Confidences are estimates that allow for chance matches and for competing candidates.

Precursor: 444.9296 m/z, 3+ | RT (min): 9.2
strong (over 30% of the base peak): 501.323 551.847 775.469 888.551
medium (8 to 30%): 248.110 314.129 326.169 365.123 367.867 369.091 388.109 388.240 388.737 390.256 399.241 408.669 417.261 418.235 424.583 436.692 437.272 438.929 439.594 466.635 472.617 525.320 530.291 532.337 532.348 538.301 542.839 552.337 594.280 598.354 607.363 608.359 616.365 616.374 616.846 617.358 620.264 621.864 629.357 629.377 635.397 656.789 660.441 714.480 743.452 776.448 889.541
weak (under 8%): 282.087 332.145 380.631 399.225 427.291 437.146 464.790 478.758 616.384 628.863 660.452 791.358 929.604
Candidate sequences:
1. TETIIDKSKAVK - 99%
Mods: none
Elemental formula: C58H105N15O20
Precursor error: +0.7 ppm
Intensity explained: 44%
Backbone bonds with an ion: 7 of 11
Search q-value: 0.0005
Precursor neutral mass: 1331.767 Da
Residues whose order the peaks leave open: S8-K12
Labelled peaks: 332.145 b3; 388.240 y7 2+; 438.929 parent-H2O 3+; 501.323 y9 2+; 532.348 y5; 542.839 y10-H2O 2+; 551.847 y10 2+; 607.363 y11-H2O 2+; 616.365 y11 2+; 660.441 y6; 775.469 y7; 888.551 y8

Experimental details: The sample was taken from Mus musculus. Experimental condition: material: liver; extract: endogenous peptide extract. The peptides went into the measurement without being digested by a protease. Instrument = timsTOF HT.